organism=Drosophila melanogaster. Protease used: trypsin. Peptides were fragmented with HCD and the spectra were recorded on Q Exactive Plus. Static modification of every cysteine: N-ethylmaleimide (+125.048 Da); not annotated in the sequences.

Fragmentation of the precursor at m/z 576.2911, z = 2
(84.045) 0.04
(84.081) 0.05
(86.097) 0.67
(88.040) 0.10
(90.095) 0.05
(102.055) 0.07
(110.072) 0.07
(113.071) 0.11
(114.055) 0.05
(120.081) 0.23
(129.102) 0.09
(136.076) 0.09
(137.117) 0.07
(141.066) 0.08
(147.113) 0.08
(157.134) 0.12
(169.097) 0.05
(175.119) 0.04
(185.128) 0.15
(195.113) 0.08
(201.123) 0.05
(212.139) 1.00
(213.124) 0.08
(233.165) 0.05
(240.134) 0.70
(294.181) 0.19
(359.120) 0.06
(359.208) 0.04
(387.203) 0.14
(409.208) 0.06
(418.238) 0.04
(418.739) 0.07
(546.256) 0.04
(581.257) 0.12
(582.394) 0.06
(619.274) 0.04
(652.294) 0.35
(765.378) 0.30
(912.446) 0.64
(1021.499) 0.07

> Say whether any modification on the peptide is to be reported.
Yes. Reportable: an acetaldehyde adduct on the N-terminus.

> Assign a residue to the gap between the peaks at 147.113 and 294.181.
The distance between the peaks is 147.068, which fits the residue mass of phenylalanine (F), 147.068.

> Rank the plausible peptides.
(+26.02)-NVFIAGDDFK - 0.85 or another sequence or form - 0.15

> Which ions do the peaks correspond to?
147.11 [y1], 294.18 [y2], 409.21 [y3], 581.26 [y5], 652.29 [y6], 765.38 [y7], 912.45 [y8], 141.07 [b1], 240.13 [b2], 387.20 [b3], 129.10 [y1-H2O], 113.07 [a1], 212.14 [a2], 359.21 [a3], 157.13 [internal IA-CO], 185.13 [internal IA], 359.12 [internal AGDD], 84.08 [imm(K-NH3)], 86.10 [imm(L/I)], 88.04 [imm(D)], 120.08 [imm(F)]

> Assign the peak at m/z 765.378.
The m/z 765.378 peak is y7, meaning the last 7 residues (IAGDDFK), charge 1+.

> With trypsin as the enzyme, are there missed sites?
The peptide contains none.